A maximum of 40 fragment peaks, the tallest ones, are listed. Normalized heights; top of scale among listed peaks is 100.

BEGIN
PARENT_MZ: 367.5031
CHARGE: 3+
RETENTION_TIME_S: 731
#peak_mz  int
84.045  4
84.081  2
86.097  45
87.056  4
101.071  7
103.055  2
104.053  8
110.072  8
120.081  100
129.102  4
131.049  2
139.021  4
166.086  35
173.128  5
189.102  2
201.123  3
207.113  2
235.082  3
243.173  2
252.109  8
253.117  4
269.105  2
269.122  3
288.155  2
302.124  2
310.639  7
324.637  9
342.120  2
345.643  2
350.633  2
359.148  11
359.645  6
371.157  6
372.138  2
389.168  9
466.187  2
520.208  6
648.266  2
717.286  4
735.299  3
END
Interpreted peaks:
84.05	Imm-Q-NH3
86.10	Imm-L/I
87.06	a1
101.07	Imm-Q
104.05	Imm-M
110.07	Imm-H
120.08	Imm-F
166.09	y1
173.13	internal SI-CO
201.12	internal SI
235.08	b2-NH3
252.11	b2
253.12	y2
269.11	internal HM
288.16	internal SIS
324.64	b5++
359.15	b6-H2O++
371.16	b3-H2O
372.14	b3-NH3
389.17	b3
520.21	b4
648.27	b5
717.29	b6-H2O
735.30	b6
Interpretation: NHHMQSISF (secure)
Modified residues: none | Calculated monoisotopic mass: 1099.4869 Da | Precursor error: +0.5 ppm | Explained intensity: 86% | Order not fixed by the main ion series: N1-H2

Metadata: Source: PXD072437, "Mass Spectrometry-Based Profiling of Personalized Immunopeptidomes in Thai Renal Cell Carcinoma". The sample was sourced from Homo sapiens. Immunopeptidomes of renal cell carcinoma tumours from 13 patients were profiled to find tumour-specific HLA class I ligands and neoantigens. Patient exome sequencing gave personalised protein databases. Peptides were identified by database search and de novo sequencing, and each tumour's peptides were fractionated and run as a fraction series. Experimental condition: material: kidney tumour tissue; clinical group: renal cell carcinoma; extract: HLA class I immunopeptides (W6/32 immunoprecipitation); fraction: 2. These peptides were analyzed without prior protease digestion. Data were collected on Q Exactive HF.